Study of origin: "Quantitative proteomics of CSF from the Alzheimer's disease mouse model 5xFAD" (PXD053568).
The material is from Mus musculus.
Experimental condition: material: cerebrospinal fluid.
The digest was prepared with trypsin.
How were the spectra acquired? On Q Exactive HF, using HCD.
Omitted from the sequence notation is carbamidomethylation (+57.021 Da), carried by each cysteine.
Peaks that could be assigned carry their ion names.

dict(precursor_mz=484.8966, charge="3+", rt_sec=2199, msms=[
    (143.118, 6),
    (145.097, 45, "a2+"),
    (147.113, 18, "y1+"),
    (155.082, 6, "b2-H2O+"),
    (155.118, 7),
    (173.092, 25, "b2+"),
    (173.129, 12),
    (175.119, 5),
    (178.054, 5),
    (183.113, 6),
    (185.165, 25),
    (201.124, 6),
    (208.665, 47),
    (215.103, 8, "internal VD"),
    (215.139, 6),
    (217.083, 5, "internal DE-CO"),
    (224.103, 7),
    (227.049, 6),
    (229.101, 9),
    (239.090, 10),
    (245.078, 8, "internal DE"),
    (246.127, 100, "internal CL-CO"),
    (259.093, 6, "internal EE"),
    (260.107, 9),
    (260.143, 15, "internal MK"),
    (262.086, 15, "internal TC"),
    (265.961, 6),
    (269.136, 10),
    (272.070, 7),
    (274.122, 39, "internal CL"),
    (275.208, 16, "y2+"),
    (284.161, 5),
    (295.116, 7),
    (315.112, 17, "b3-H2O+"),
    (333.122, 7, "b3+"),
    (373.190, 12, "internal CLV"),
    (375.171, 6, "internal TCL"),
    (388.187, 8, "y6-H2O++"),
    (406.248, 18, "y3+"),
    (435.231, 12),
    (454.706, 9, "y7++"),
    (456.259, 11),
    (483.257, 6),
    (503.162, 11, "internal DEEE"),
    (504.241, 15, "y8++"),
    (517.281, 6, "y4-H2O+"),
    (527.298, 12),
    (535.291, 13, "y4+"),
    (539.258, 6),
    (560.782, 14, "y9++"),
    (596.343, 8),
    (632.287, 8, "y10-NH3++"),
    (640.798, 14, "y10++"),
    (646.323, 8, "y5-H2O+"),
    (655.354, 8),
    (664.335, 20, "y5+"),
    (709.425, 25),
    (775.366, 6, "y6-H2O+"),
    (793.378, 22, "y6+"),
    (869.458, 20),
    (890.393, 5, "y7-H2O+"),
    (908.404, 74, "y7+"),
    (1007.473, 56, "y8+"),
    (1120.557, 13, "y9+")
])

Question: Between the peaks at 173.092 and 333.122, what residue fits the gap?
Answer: Subtraction gives 160.030, which matches the residue mass of cysteine (C) with carbamidomethylation (160.031).

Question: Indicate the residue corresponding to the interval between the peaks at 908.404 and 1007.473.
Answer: The gap amounts to 99.069; the matching residue is valine (V) at residue mass 99.068.

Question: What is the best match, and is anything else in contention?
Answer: ATCLVDEEEMKK (high)